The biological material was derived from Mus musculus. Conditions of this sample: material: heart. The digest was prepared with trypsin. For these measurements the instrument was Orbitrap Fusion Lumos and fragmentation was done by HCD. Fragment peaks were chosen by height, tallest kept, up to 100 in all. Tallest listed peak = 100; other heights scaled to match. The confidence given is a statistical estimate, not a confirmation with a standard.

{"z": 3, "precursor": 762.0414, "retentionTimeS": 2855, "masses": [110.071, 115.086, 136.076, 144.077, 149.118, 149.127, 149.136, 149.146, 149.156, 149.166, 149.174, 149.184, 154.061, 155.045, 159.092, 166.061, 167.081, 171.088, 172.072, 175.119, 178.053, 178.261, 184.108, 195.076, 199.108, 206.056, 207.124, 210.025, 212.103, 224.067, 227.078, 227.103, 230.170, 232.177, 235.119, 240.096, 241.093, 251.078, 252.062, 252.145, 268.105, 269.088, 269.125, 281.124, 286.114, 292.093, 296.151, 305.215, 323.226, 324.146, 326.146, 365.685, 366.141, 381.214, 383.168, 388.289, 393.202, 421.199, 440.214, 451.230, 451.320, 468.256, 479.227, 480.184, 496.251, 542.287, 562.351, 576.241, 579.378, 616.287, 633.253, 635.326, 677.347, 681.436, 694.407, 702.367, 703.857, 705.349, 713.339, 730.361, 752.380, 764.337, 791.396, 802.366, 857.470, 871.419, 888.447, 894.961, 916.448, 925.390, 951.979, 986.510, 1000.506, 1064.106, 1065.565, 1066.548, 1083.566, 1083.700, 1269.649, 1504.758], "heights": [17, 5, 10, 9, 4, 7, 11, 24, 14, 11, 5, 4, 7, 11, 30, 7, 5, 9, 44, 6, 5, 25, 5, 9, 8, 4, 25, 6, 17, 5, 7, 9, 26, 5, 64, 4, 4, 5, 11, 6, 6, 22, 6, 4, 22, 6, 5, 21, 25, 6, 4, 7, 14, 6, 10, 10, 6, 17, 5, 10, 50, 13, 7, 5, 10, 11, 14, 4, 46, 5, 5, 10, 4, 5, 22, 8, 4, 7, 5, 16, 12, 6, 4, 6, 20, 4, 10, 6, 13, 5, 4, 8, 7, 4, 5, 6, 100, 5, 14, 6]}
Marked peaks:
* 451.320 = y1
* 579.378 = y2
* 694.407 = y3
* 857.470 = y4
* 986.510 = y5
* 1083.566 = y6
* 542.287 = y6²⁺
* 1269.649 = y7
* 635.326 = y7²⁺
* 703.857 = y8²⁺
* 752.380 = y9²⁺
* 172.072 = b2
* 286.114 = b3
* 383.168 = b4
* 562.351 = y2-NH3
* 1066.548 = y6-NH3
* 154.061 = b2-H2O
* 155.045 = b2-NH3
* 268.105 = b3-H2O
* 269.088 = b3-NH3
* 366.141 = b4-NH3
* 480.184 = b5-NH3
* 764.337 = b9-NH3
* 144.077 = a2
* 184.108 = int. NP-CO
* 199.108 = int. PE-CO
* 207.124 = int. PH-CO
* 212.103 = int. NP
* 227.103 = int. PE
* 235.119 = int. PH
* 269.125 = int. GNP
* 296.151 = int. HW-CO
* 324.146 = int. HW
* 326.146 = int. NPN
* 421.199 = int. PHW
* 496.251 = int. PNGGGL
* 633.253 = int. PEYDQ
* 110.071 = H immonium
* 136.076 = Y immonium
* 159.092 = W immonium
* 305.215 = whole tag
Possible identities:
* NGNPNGGGLPHWPEYDQK(tmtpro) - near certain
Molecular formula: C95[13C]7H147N27[15N]2O31 | Calculated mass: 2283.0993 Da | Precursor error: +1.3 ppm | Matched intensity: 61% | Cleavages seen: 12 of 17 | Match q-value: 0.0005 | Source protein: Carboxylesterase 1D (Ces1d, Q8VCT4) | Location: 504-521 | Organism: Mus musculus | Neutral mass: 2283.102 Da | Stretches of unproven order: N1-G2, N5-L9